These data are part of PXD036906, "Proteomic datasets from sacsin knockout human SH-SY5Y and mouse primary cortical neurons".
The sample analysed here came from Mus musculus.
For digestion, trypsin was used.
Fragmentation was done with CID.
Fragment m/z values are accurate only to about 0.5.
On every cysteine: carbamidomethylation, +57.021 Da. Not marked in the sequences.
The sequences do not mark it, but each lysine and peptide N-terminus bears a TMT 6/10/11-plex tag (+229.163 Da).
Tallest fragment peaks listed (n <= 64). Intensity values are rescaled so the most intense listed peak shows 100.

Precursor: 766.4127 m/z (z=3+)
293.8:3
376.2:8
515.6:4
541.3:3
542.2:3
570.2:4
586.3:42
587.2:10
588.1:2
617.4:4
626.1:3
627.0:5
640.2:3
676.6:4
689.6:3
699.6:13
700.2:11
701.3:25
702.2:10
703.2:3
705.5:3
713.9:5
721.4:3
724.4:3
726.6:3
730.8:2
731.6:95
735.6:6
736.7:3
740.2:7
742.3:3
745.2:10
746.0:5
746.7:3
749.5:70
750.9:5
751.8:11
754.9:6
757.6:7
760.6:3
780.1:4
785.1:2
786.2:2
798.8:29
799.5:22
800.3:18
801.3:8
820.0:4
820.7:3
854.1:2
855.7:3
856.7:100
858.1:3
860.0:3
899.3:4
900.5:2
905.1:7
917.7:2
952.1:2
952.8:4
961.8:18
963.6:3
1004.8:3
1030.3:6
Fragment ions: [(856.7, "b12^2"), (749.5, "b10^2"), (586.3, "y3"), (798.8, "b11^2"), (701.3, "y4"), (961.8, "b14^2"), (699.6, "b9^2"), (587.2, "y3 M+1"), (702.2, "y4 M+1"), (376.2, "y1")]
Matches:
#1 EHEQTFSYFVVDPIK (confidence 0.99)
Modified residues: only the fixed ones
Molecular formula: C102[13C]8H163N21[15N]2O30
Calculated mass: 2296.2145 Da
Backbone bonds with an ion: 5 of 14
Source protein: Cilia- and flagella-associated protein 300 (Cfap300, Q8CC70)
Protein positions: 237-251
Organism: Mus musculus
Measured neutral mass: 2296.216 Da
Order taken from the database: E1-F9, P13-I14